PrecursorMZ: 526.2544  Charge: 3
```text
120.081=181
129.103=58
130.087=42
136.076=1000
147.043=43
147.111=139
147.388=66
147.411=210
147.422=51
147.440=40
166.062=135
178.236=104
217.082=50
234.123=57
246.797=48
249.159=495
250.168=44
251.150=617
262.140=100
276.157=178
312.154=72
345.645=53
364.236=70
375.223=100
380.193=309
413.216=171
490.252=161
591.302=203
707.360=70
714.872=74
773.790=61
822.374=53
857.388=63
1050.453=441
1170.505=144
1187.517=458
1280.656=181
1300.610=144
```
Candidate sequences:
#1 YIIHSENETDLDK [99%]
Modifications: none | Elemental formula: C68H105N17O26 | Monoisotopic mass: 1575.7417 Da | Share of listed intensity explained: 66% | Bonds covered: 9 of 12 | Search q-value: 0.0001 | Taxon: Trichoplusia ni | Observed mass: 1575.741 Da
Ion assignments: 129.103 = y1-H2O; 130.087 = y1-NH3; 136.076 = immonium Y; 147.111 = y1; 217.082 = internal-SE; 249.159 = a2; 251.150 = internal-IH; 262.140 = y2; 364.236 = internal-IIH; 375.223 = y3; 490.252 = y4; 591.302 = y5; 707.360 = y12²⁺; 1050.453 = y9; 1170.505 = y10-NH3; 1187.517 = y10; 1300.610 = y11

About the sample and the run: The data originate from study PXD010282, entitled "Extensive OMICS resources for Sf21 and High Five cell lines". Species in the dataset: Spodoptera frugiperda and Trichoplusia ni. Enzyme used for proteolysis: trypsin. Fragment m/z values are singly charged equivalents where a charge could be assigned, and as recorded otherwise.